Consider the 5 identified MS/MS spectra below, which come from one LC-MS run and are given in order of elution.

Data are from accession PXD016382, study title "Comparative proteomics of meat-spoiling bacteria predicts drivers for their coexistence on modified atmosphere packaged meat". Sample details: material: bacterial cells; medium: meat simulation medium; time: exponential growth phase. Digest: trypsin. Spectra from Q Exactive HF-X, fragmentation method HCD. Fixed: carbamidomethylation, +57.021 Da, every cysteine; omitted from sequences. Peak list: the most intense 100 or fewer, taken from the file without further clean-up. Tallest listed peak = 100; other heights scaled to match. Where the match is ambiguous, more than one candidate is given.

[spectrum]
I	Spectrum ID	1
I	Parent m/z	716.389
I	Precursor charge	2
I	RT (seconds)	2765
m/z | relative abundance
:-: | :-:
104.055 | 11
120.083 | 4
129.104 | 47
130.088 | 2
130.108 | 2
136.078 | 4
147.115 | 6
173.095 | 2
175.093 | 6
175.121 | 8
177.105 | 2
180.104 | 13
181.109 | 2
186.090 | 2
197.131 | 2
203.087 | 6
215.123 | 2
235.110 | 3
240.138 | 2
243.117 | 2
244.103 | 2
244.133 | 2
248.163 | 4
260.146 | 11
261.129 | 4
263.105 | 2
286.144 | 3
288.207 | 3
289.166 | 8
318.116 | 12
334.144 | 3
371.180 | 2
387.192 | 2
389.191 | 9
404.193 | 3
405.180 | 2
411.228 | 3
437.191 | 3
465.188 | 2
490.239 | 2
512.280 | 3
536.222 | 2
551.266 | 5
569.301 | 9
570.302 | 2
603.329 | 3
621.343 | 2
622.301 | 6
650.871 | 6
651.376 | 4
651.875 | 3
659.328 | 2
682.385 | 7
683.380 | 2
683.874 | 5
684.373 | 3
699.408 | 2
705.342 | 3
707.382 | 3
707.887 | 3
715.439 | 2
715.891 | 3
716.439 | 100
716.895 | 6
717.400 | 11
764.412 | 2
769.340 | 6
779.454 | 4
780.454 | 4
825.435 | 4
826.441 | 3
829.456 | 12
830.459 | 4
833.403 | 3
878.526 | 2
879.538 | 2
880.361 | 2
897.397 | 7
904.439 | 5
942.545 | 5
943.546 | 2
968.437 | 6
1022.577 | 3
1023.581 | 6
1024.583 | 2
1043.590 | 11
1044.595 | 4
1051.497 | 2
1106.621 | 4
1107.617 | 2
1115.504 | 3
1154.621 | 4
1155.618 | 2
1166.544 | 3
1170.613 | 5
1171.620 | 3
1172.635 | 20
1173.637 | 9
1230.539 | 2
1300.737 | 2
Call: MKETLFLGTYTK
Certainty: 0.99
Monoisotopic mass: 1430.7479 Da | Bonds covered: 11 of 11 | Species: Carnobacterium maltaromaticum | Observed mass: 1430.763 Da | Order taken from the database: none
Explained peaks:
104.055 immonium M
120.083 immonium F
129.104 y1-H2O
130.088 y1-NH3
130.108 y1-H2O isotope
136.078 immonium Y
147.115 y1
243.117 b2-NH3
248.163 y2
260.146 b2
371.180 b3-H2O
389.191 b3
411.228 y3
490.239 b4
512.280 y4
569.301 y5
570.302 y5 isotope
603.329 b5
650.871 y11²⁺
651.376 y11²⁺ isotope
651.875 y11²⁺ 2nd isotope
682.385 y6
707.382 p-H2O²⁺
707.887 p-H2O²⁺ isotope
829.456 y7
830.459 y7 isotope
942.545 y8
943.546 y8 isotope
1043.590 y9
1044.595 y9 isotope
1154.621 y10-H2O
1155.618 y10-H2O isotope
1172.635 y10
1173.637 y10 isotope
1300.737 y11
Likely co-fragmented peptide: MADFAQM[Oxidation]AFDNR [z=2] - y1 175.121, b2 203.087, y2 289.166, b3 318.116, y3 404.193, b4 465.188, b5 536.222, y4 551.266, y5 622.301, y6 769.340, y7 897.397, y8 968.437, y9 1115.504, y10 1230.539

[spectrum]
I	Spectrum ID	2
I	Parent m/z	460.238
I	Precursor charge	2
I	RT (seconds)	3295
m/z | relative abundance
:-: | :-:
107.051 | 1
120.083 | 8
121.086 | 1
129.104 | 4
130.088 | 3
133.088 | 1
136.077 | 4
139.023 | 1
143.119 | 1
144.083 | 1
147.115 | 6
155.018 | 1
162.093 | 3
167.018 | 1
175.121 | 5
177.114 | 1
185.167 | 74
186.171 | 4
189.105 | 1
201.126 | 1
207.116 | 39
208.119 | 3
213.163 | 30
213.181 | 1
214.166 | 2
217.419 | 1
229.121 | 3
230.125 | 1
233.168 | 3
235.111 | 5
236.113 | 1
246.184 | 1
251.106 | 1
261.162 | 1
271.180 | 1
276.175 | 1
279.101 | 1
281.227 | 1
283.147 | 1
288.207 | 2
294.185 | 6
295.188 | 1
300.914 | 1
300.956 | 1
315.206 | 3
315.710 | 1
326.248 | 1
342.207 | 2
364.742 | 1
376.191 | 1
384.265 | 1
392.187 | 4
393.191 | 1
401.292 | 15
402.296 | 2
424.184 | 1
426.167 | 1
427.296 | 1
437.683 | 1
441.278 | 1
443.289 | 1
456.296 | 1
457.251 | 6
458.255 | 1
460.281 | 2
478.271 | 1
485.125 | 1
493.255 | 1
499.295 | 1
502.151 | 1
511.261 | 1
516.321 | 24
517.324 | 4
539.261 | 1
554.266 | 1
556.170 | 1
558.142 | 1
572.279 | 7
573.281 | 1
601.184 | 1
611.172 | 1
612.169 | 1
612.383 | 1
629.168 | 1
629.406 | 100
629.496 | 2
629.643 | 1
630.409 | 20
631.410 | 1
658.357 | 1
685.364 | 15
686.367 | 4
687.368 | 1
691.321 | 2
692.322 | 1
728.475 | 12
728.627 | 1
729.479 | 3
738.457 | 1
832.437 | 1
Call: SFIDYFK
Certainty: 0.99
Monoisotopic mass: 918.4487 Da | Bonds covered: 6 of 6 | Species: Carnobacterium maltaromaticum | Observed mass: 918.461 Da | Order taken from the database: none
Explained peaks:
120.083 immonium F
121.086 immonium F isotope
129.104 y1-H2O
130.088 y1-NH3
136.077 immonium Y
147.115 y1
207.116 a2
208.119 a2 isotope
235.111 b2
236.113 b2 isotope
276.175 y2-H2O
294.185 y2
295.188 y2 isotope
376.191 internal FID
392.187 internal IDY
393.191 internal IDY isotope
457.251 y3
458.255 y3 isotope
539.261 internal FIDY
554.266 y4-H2O
572.279 y4
573.281 y4 isotope
685.364 y5
686.367 y5 isotope
687.368 y5 2nd isotope
832.437 y6

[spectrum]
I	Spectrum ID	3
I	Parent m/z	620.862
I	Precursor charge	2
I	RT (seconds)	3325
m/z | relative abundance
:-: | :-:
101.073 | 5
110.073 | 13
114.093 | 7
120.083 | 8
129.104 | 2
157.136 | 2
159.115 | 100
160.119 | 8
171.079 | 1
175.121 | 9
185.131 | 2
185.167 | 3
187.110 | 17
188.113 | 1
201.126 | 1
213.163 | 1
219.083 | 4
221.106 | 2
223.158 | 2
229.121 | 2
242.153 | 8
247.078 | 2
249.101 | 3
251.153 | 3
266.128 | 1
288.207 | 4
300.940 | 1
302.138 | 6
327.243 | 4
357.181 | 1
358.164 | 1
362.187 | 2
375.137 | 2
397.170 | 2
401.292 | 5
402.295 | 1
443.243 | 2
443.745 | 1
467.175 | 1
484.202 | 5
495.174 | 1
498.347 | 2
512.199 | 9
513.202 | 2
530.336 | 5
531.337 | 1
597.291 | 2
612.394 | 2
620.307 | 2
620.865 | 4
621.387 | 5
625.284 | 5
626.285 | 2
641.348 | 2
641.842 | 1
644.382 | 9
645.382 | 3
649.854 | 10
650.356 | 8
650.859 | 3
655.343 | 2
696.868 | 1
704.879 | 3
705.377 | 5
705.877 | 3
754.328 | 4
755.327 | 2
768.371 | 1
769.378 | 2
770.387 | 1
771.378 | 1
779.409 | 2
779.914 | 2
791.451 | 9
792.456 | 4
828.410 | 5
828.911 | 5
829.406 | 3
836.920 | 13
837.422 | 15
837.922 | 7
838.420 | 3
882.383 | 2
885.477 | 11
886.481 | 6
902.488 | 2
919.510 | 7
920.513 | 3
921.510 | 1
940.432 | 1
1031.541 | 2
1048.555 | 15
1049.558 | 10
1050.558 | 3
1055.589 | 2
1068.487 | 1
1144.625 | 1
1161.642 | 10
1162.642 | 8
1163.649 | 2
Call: [Gln->pyro-Glu]-QELFKNPILR
Certainty: 0.85
Other possibilities: other - 0.15
Monoisotopic mass: 1239.6976 Da | Bonds covered: 5 of 9 | Species: Carnobacterium maltaromaticum | Observed mass: 1239.709 Da | Order taken from the database: Q1-K5
Explained peaks:
101.073 immonium Q
120.083 immonium F
175.121 y1
288.207 y2
401.292 y3
402.295 y3 isotope
498.347 y4
612.394 y5
620.865 p²⁺
Likely co-fragmented peptide: SVDMQHLEQFNELLR [z=3] - b2 187.110, b3 302.138, y4 530.336, y5 644.382, y6 791.451, y7 919.510, b8 940.432, y8 1048.555, b9 1068.487, y9 1161.642

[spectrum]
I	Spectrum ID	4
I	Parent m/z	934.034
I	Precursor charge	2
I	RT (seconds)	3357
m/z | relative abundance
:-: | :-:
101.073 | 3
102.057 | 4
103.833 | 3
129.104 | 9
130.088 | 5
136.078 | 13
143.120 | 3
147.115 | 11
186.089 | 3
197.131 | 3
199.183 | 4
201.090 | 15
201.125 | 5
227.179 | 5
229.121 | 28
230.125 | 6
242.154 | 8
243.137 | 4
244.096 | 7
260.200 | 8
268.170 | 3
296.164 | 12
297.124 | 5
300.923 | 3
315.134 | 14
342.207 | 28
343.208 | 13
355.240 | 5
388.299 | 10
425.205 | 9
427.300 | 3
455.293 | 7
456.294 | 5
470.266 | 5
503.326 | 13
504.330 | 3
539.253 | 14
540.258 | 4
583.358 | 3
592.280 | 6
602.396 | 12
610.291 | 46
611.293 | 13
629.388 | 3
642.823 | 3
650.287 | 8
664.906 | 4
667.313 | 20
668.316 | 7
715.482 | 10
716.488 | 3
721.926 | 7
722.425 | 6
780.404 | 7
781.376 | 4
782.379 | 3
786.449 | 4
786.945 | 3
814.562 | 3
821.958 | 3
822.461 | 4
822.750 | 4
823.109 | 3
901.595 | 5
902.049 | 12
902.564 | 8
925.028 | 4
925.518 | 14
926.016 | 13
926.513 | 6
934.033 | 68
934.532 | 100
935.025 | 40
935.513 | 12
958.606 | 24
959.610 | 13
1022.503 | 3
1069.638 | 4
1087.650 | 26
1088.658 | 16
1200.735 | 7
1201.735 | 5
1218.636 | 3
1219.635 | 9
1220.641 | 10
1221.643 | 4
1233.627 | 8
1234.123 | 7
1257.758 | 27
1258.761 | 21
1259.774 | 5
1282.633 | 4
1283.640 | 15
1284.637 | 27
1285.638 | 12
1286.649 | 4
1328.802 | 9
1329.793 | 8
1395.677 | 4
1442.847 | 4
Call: [Gln->pyro-Glu]-QIAENAGLEGSVIVDKLK
Certainty: 0.90
Monoisotopic mass: 1866.0098 Da | Bonds covered: 14 of 17 | Species: Carnobacterium maltaromaticum | Observed mass: 1866.053 Da | Order taken from the database: Q1-I2, G10-V12
Explained peaks:
101.073 immonium Q
102.057 immonium E
129.104 y1-H2O
130.088 y1-NH3
147.115 y1
186.089 internal NA
197.131 a2
201.090 internal AE
242.154 internal AGL
243.137 internal LE
244.096 internal EN
260.200 y2
268.170 a3
296.164 b3
297.124 internal AEN-H2O
315.134 internal AEN
388.299 y3
425.205 b4
503.326 y4
504.330 y4 isotope
539.253 b5
540.258 b5 isotope
592.280 b6-H2O
602.396 y5
610.291 b6
611.293 b6 isotope
629.388 y12²⁺
650.287 b7-NH3
664.906 y13²⁺
667.313 b7
668.316 b7 isotope
715.482 y6
716.488 y6 isotope
721.926 y14²⁺
722.425 y14²⁺ isotope
780.404 b8
786.449 y15²⁺
786.945 y15²⁺ isotope
821.958 y16²⁺
822.461 y16²⁺ isotope
925.028 p-H2O²⁺
925.518 p-NH3²⁺
926.016 p-NH3²⁺ isotope
926.513 p-NH3²⁺ 2nd isotope
958.606 y9
959.610 y9 isotope
1069.638 y10-H2O
1087.650 y10
1088.658 y10 isotope
1200.735 y11
1201.735 y11 isotope
1257.758 y12
1258.761 y12 isotope
1259.774 y12 2nd isotope
1328.802 y13
1442.847 y14

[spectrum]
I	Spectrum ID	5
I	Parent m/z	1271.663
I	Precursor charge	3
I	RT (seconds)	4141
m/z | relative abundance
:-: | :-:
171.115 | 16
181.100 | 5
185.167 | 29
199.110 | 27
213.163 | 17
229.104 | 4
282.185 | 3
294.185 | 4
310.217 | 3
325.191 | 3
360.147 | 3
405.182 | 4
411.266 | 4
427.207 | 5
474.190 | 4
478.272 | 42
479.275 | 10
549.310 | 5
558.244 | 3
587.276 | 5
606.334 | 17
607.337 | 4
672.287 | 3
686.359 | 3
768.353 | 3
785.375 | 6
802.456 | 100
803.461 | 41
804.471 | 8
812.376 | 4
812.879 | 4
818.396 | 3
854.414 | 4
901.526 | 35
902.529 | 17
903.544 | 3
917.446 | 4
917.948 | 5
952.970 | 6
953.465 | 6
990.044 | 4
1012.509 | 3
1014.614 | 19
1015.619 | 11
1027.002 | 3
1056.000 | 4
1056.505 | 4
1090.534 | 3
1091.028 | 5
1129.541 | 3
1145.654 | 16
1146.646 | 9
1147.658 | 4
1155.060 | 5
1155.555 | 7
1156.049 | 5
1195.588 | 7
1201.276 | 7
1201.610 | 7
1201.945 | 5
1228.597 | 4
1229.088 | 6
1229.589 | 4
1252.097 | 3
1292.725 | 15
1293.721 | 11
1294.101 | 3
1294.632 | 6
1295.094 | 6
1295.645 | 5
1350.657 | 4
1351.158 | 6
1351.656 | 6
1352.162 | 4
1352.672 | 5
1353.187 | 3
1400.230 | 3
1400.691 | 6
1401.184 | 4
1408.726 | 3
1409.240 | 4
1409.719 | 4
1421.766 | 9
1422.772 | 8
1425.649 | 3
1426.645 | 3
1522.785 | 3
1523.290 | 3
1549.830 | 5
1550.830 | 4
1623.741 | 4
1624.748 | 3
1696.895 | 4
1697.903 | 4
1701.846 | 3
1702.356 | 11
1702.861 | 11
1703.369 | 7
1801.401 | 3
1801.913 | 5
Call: VLPTPMMNIINGGSHSDAPIAFQEFMIVPVGAPSFK
Certainty: 0.99
Monoisotopic mass: 3811.9140 Da | Bonds covered: 16 of 35 | Species: Carnobacterium maltaromaticum | Observed mass: 3811.967 Da | Order taken from the database: V1-L2, P5-I9, I10-A21, P29-V30, P33-S34, F35-K36
Explained peaks:
171.115 internal PT-CO
181.100 internal PT-H2O
185.167 a2
199.110 internal PT
213.163 b2
229.104 internal PM
282.185 internal API
294.185 y2
310.217 b3
325.191 internal PVGA
360.147 internal PMM
405.182 internal FQE
411.266 b4
427.207 internal PTPM
474.190 internal PMMN
478.272 y4
479.275 y4 isotope
549.310 y5
587.276 internal PMMNI
606.334 y6
607.337 y6 isotope
686.359 internal PIAFQE
802.456 y8
803.461 y8 isotope
804.471 y8 2nd isotope
901.526 y9
902.529 y9 isotope
1014.614 y10
1015.619 y10 isotope
1145.654 y11
1292.725 y12
1293.721 y12 isotope
1408.726 y27²⁺
1421.766 y13
1422.772 y13 isotope
1549.830 y14
1550.830 y14 isotope
1696.895 y15
1697.903 y15 isotope
1701.846 y32²⁺
1702.356 y32²⁺ isotope
1702.861 y32²⁺ 2nd isotope
1703.369 y32²⁺ 3rd isotope